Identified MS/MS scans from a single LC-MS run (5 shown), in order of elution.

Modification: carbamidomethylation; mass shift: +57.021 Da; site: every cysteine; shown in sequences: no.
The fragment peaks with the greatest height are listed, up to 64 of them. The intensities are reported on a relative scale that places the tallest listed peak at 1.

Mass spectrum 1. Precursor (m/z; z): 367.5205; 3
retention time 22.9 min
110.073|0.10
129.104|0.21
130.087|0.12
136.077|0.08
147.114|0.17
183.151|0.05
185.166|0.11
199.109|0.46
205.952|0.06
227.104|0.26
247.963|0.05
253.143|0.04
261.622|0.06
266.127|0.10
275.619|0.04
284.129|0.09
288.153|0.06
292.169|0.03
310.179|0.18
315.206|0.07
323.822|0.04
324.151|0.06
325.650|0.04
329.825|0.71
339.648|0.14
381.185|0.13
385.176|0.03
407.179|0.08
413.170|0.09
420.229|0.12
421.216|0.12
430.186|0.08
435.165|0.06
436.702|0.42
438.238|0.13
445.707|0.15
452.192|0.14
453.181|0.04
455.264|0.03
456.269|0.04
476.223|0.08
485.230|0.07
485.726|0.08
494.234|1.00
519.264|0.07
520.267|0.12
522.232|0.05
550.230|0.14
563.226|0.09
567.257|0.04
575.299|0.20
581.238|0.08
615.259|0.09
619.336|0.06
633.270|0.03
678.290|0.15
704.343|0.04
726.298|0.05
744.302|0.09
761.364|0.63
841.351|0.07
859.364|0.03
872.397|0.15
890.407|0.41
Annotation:
m/z 110.073: imm H
m/z 129.104: y1-H2O
m/z 130.087: y1-NH3
m/z 136.077: imm Y
m/z 147.114: y1
m/z 183.151: a2
m/z 199.109: int(PE-CO)
m/z 227.104: int(PE)
m/z 266.127: int(HQ)
m/z 288.153: y4 2+
m/z 292.169: y2-H2O
m/z 310.179: y2
m/z 329.825: y8 3+
m/z 381.185: y6 2+
m/z 413.170: int(PEGE)
m/z 420.229: y3-H2O
m/z 421.216: y3-NH3
m/z 436.702: y7-H2O 2+
m/z 438.238: y3
m/z 445.707: y7 2+
m/z 452.192: int(GEHQ)
m/z 485.230: y8-H2O 2+
m/z 485.726: y8-NH3 2+
m/z 494.234: y8 2+
m/z 550.230: int(PEGEH)
m/z 575.299: y4
m/z 678.290: int(PEGEHQ)
m/z 704.343: y5
m/z 761.364: y6
m/z 872.397: y7-H2O
m/z 890.407: y7
Candidates, best first:
1) LPEGEHQYK [99%]

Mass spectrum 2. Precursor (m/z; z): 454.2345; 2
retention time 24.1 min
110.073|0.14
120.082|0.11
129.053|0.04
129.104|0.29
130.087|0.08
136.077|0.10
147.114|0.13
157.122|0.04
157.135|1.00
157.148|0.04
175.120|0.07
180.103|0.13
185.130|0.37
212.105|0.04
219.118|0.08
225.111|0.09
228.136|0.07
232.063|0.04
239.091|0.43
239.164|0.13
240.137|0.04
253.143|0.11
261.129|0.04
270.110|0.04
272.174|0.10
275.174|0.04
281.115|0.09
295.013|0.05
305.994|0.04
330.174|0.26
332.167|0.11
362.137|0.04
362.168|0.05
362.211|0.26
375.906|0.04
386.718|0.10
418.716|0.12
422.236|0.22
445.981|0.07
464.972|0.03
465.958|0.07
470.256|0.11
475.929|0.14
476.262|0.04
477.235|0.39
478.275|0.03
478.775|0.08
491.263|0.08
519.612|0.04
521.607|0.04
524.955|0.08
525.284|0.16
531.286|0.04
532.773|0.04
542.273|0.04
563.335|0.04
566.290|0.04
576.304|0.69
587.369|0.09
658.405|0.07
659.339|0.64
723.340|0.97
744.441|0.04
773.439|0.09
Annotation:
m/z 129.104: y1-H2O
m/z 130.087: y1-NH3
m/z 147.114: y1
m/z 157.135: a2
m/z 185.130: b2
m/z 261.129: int(LM[Oxidation])
m/z 275.174: y2
m/z 332.167: b3
m/z 386.718: y7-CH4SO 2+
m/z 418.716: y7 2+
m/z 422.236: precursor-CH4SO 2+
m/z 477.235: y4
m/z 576.304: y5
m/z 659.339: y6-CH4SO
m/z 723.340: y6
Candidates, best first:
1) ALM[Oxidation]VDSQK [99%]

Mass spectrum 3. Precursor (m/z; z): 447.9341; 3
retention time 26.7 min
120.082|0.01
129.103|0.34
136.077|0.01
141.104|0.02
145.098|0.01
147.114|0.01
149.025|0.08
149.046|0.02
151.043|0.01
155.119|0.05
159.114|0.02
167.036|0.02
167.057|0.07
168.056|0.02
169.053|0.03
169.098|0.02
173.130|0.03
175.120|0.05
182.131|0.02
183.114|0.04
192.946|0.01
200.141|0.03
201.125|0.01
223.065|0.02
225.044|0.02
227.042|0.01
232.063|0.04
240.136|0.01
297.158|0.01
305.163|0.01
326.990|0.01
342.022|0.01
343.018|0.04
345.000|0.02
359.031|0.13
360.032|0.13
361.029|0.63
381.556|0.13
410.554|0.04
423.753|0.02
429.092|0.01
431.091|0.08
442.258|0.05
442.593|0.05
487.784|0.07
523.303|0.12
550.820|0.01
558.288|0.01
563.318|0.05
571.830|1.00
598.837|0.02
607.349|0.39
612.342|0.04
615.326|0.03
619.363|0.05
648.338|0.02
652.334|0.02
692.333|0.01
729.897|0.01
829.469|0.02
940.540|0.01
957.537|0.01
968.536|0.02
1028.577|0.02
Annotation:
m/z 120.082: imm F
m/z 141.104: int(AP-CO)
m/z 169.098: int(AP)
m/z 173.130: int(TV-CO)
m/z 175.120: y1
m/z 182.131: b2-H2O
m/z 183.114: b2-NH3
m/z 200.141: b2
m/z 201.125: int(TV)
m/z 240.136: b5-NH3 2+
m/z 297.158: int(PAQ)
m/z 305.163: y2-NH3
m/z 381.556: y10 3+
m/z 423.753: y7 2+
m/z 442.258: precursor-NH3 3+
m/z 442.593: precursor-NH3 3+ iso1
m/z 487.784: y8 2+
m/z 523.303: y9 2+
m/z 563.318: y10-NH3 2+
m/z 571.830: y10 2+
m/z 598.837: y11-NH3 2+
m/z 607.349: y11 2+
m/z 619.363: y5
m/z 829.469: y7-NH3
m/z 957.537: y8-NH3
m/z 1028.577: y9-NH3
Candidates, best first:
1) KAPAQARPTVFR [99%]

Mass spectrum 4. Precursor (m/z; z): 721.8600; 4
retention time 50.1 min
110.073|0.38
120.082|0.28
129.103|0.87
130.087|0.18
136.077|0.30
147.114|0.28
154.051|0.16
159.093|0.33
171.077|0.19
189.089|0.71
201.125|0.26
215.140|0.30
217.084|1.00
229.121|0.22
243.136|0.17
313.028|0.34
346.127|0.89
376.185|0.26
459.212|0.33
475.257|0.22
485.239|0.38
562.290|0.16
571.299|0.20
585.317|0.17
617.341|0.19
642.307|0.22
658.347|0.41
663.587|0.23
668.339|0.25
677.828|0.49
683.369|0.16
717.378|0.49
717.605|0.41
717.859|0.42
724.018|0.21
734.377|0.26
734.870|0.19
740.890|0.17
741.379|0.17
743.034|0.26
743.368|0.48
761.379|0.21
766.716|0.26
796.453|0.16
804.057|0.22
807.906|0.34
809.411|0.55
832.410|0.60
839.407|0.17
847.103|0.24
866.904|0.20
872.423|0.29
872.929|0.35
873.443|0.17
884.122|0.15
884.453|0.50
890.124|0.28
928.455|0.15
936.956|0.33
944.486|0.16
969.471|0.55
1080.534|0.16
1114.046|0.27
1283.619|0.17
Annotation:
m/z 110.073: imm H
m/z 120.082: imm F
m/z 129.103: y1-H2O
m/z 130.087: y1-NH3
m/z 147.114: y1
m/z 159.093: imm W
m/z 189.089: a2
m/z 201.125: int(DL-CO)
m/z 215.140: int(EI-CO)
m/z 217.084: b2
m/z 229.121: int(DL)
m/z 243.136: int(EI)
m/z 346.127: b3
m/z 376.185: y3
m/z 459.212: b4
m/z 475.257: y4
m/z 485.239: y8 2+
m/z 562.290: b10-H2O 2+
m/z 571.299: b10 2+
m/z 642.307: y10 2+
m/z 658.347: b6
m/z 677.828: y11 2+
m/z 717.378: y6
m/z 717.605: precursor-NH3 4+
m/z 717.859: precursor-NH3 4+ iso1
m/z 734.377: y12 2+
m/z 743.034: y18 3+
m/z 743.368: y18 3+ iso1
m/z 766.716: y19 3+
m/z 804.057: b20 3+
m/z 807.906: y13 2+
m/z 809.411: y20 3+
m/z 832.410: y7
m/z 847.103: y21 3+
m/z 872.423: y14 2+
m/z 872.929: y14 2+ iso1
m/z 884.453: b8
m/z 890.124: y22 3+
m/z 936.956: y15 2+
m/z 969.471: y8
m/z 1114.046: y18 2+
m/z 1283.619: y10
Candidates, best first:
1) SEEIKAPEKEEFLAWQHDLEVNDK [99%]

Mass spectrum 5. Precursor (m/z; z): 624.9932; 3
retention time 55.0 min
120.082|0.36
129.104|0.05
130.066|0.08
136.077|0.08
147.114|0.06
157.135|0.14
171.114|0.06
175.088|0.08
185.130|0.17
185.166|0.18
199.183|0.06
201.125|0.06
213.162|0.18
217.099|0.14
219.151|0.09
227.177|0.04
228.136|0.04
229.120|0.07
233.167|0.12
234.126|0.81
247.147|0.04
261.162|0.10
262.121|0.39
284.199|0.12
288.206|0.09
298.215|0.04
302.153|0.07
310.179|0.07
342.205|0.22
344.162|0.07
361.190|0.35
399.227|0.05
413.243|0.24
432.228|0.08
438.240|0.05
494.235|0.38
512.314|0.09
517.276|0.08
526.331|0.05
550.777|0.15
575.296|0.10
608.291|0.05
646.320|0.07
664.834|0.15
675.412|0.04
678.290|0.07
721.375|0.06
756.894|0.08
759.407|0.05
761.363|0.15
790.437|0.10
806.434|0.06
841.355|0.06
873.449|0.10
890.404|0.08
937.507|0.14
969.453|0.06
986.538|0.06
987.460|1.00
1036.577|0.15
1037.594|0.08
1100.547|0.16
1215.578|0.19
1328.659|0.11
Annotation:
m/z 120.082: imm F
m/z 129.104: y1-H2O
m/z 136.077: imm Y
m/z 147.114: y1
m/z 157.135: int(AI-CO)
m/z 171.114: int(VA)
m/z 185.130: int(AI)
m/z 199.183: int(IL-CO)
m/z 201.125: int(LD-CO)
m/z 219.151: int(FV-CO)
m/z 227.177: int(IL)
m/z 229.120: int(LD)
m/z 234.126: a2
m/z 247.147: int(FV)
m/z 262.121: b2
m/z 284.199: int(VAI)
m/z 298.215: int(AIL)
m/z 310.179: y2
m/z 342.205: int(ILD)
m/z 344.162: b3-NH3
m/z 361.190: b3
m/z 413.243: int(AILD)
m/z 432.228: b4
m/z 438.240: y3
m/z 494.235: y8 2+
m/z 550.777: y9 2+
m/z 575.296: y4
m/z 608.291: y10 2+
m/z 664.834: y11 2+
m/z 678.290: int(PEGEHQ)
m/z 721.375: y12 2+
m/z 756.894: y13 2+
m/z 761.363: y6
m/z 806.434: y14 2+
m/z 890.404: y7
m/z 969.453: y8-H2O
m/z 987.460: y8
m/z 1100.547: y9
m/z 1215.578: y10
m/z 1328.659: y11
Candidates, best first:
1) NFVAILDLPEGEHQYK [99%]

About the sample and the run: The sample under study is from Homo sapiens. Frag. method: HCD.